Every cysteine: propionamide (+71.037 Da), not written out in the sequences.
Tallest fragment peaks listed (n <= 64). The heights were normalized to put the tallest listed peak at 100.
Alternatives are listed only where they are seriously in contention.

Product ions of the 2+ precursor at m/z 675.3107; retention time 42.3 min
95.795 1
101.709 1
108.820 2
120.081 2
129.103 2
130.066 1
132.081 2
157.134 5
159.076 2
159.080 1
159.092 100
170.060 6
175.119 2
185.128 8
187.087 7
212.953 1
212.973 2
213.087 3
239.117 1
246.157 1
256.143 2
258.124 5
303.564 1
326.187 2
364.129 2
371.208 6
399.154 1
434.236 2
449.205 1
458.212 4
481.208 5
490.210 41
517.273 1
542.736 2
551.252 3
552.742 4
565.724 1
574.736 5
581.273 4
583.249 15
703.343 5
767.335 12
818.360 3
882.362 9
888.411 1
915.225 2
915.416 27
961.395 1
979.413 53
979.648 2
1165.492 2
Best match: LAWPDGEM[Oxidation]STAR
How sure: 99%
Modified residues: oxidation on M8
Monoisotopic mass: 1348.6082 Da
Error: -1.0 ppm
Share of listed intensity explained: 85%
Bond coverage: 8 of 11
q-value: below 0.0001
Protein match: 2-Hydroxyacid oxidase 2 (HAO2, Q3ZBW2)
Location: 83-94
Measured neutral mass: 1348.607 Da
Order taken from the database: L1-A2, G6-E7, S9-T10
Annotated peaks: 175.119 (y1), 246.157 (y2), 434.236 (y4), 581.273 (y5), 767.335 (y7), 882.362 (y8), 979.413 (y9), 490.210 (y9++), 1165.492 (y10), 583.249 (y10++), 185.128 (b2), 371.208 (b3), 517.273 (y5-CH4SO), 818.360 (y8-CH4SO), 915.416 (y9-CH4SO), 961.395 (y9-H2O), 458.212 (y9-CH4SO++), 481.208 (y9-H2O++), 551.252 (y10-CH4SO++), 574.736 (y10-NH3++), 157.134 (a2), 213.087 (internal PD), 258.124 (internal AW), 399.154 (internal PDGE), 159.092 (imm(W))

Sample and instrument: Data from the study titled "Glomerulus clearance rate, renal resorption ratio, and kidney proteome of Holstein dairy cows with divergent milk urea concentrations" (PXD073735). The sample comes from Bos taurus. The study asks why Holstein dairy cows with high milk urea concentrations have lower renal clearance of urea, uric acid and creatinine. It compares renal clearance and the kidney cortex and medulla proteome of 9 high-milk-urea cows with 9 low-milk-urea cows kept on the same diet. Sample details: strain: German Holstein; material: kidney cortex and medulla; medium: total mixed ration, 15% crude protein. The protease here was trypsin. Note that the instrument was Q Exactive HF.